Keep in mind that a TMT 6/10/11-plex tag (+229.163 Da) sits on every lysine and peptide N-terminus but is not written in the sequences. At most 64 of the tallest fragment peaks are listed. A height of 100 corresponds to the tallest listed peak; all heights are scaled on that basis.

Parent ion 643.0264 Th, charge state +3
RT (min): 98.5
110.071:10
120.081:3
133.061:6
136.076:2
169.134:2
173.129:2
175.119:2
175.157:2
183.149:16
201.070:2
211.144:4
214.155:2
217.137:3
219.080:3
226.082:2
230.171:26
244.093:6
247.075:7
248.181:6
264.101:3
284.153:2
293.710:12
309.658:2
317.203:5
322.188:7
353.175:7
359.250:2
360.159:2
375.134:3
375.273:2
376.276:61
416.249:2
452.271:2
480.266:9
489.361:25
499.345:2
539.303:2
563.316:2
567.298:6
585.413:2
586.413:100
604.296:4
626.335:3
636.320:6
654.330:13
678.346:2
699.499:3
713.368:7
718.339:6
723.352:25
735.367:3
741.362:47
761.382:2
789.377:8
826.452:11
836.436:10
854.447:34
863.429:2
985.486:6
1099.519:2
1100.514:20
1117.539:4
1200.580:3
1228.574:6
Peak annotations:
- y1, 376.276
- y2, 489.361
- y3, 586.413
- y3^2, 293.710
- y4, 699.499
- b1, 317.203
- b2, 480.266
- b3, 567.298
- b4, 654.330
- b5, 741.362
- b6, 854.447
- b7, 985.486
- b8, 1100.514
- b9, 1228.574
- y1-NH3, 359.250
- b4-H2O, 636.320
- b5-H2O, 723.352
- b6-H2O, 836.436
- a2, 452.271
- a3, 539.303
- a4, 626.335
- a5, 713.368
- a6, 826.452
- a9, 1200.580
- internal IP-CO, 183.149
- internal IP, 211.144
- internal MD-CO, 219.080
- internal DQ, 244.093
- internal MD, 247.075
- internal LMD, 360.159
- internal MDQ, 375.134
- immonium Y, 136.076
- whole tag, 230.171
Possible sequences:
#1 SYSSSLMDQIPIK (0.99)
Mods: only the fixed ones
Elemental formula: C80[13C]8H145N17[15N]2O26S
Backbone bonds with an ion: 12 of 12
Source protein: Integrator complex subunit 2 (INTS2, Q9H0H0)
Protein positions: 678-690
Taxon: Homo sapiens
Precursor neutral mass: 1926.057 Da
Order not shown by the fragments: none

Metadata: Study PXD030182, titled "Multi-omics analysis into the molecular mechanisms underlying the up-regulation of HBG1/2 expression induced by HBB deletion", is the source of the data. Sample origin: Homo sapiens. The sample: strain: HUDEP2; material: cells; mixed conditions: wild type and HBB knockout. Digestion of the proteins employed trypsin. Note that the data were acquired on LTQ Orbitrap with HCD fragmentation.